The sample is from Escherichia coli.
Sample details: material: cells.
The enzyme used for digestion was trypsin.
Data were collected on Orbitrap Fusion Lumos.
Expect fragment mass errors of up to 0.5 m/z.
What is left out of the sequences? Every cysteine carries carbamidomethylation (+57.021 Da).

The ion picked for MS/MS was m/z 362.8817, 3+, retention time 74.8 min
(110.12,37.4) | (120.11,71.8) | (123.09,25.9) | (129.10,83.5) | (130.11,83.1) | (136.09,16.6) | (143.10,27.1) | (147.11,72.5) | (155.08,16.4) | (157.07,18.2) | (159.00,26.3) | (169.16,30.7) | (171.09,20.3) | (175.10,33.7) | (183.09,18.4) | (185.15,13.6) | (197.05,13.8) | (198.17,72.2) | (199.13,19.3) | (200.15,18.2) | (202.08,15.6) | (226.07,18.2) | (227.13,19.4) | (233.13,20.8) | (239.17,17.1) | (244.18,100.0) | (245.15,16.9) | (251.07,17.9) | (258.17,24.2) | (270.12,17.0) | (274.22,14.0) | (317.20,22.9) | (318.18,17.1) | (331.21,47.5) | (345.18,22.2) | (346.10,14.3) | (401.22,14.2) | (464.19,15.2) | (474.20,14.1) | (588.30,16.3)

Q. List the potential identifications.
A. KAWLSGLSPK - 99%

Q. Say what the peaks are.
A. {"y1": 147.11, "y2": 244.18, "y3": 331.21, "y5++": 251.07, "y6": 588.30, "y1-H2O": 129.10, "y2-NH3": 227.13, "b2-NH3": 183.09, "imm(W)": 159.00}

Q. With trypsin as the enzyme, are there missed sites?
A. The chain stayed uncut after K1, which makes 1.

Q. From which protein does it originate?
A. tRNA-dihydrouridine(20/20a) synthase (dusA, Q8X5V6), residues 189 to 198.

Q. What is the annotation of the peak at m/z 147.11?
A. m/z 147.11 corresponds to y1, i.e. the last residue (K), charge 1+.